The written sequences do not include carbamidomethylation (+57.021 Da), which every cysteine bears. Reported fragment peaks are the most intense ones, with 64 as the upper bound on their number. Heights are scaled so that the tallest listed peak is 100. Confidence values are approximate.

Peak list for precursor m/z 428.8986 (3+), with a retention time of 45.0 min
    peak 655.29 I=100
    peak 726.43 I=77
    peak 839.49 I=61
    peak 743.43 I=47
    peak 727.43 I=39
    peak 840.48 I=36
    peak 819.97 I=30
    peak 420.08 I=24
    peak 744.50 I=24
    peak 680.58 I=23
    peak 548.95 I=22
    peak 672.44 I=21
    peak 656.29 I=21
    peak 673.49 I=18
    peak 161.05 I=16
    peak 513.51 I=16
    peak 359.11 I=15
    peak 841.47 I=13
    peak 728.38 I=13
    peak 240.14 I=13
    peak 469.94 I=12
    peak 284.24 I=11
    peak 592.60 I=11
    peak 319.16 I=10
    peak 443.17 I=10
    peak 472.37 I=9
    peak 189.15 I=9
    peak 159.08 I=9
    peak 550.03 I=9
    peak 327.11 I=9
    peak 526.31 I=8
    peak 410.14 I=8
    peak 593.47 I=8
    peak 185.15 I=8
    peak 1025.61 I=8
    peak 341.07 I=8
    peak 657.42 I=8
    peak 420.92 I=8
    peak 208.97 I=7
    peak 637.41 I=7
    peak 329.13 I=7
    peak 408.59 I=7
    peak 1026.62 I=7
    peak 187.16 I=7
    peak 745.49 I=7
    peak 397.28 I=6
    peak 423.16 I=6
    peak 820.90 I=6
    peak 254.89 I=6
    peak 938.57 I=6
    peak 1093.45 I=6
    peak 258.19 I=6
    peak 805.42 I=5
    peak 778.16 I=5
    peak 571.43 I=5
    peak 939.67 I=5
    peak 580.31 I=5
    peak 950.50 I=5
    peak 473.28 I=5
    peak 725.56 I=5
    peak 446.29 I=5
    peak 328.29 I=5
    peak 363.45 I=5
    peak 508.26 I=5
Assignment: TSASVLAEELHK
Chance of being right: 0.99
Monoisotopic mass: 1283.6721 Da
Error: +1.4 ppm
Share of listed intensity explained: 54%
Bonds covered: 10 of 11
Protein match: Kinectin (KTN1, Q86UP2)
Protein positions: 596-607
Protein's organism: Homo sapiens
Specificity: one end was not made by the enzyme
Peaks accounted for:
* 655.29 = y5
* 726.43 = y6
* 839.49 = y7
* 727.43 = y6 isotope
* 840.48 = y7 isotope
* 420.08 = y7^2+
* 548.95 = y10^2+
* 656.29 = y5 isotope
* 161.05 = a2
* 513.51 = y9^2+
* 469.94 = y8^2+
* 284.24 = y2
* 592.60 = y11^2+
* 189.15 = b2
* 526.31 = y4
* 1025.61 = y9
* 637.41 = y5-18
* 329.13 = b4-18
* 397.28 = y3
* 423.16 = precursor-18^3+
* 938.57 = y8
* 446.29 = b5
* 508.26 = y4-18

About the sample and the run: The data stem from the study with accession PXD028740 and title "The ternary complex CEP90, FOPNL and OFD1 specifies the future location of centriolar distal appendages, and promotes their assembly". The biological material was derived from Homo sapiens. Recorded for this sample: strain: HEK293 Flp-In T-REx; material: centrosome-nucleus complexes; extract: streptavidin pull-down (BioID). The proteins were cleaved with trypsin. Note that the data were acquired on Orbitrap Fusion with CID fragmentation. Fragments were measured at unit resolution, so match them within 0.5 m/z.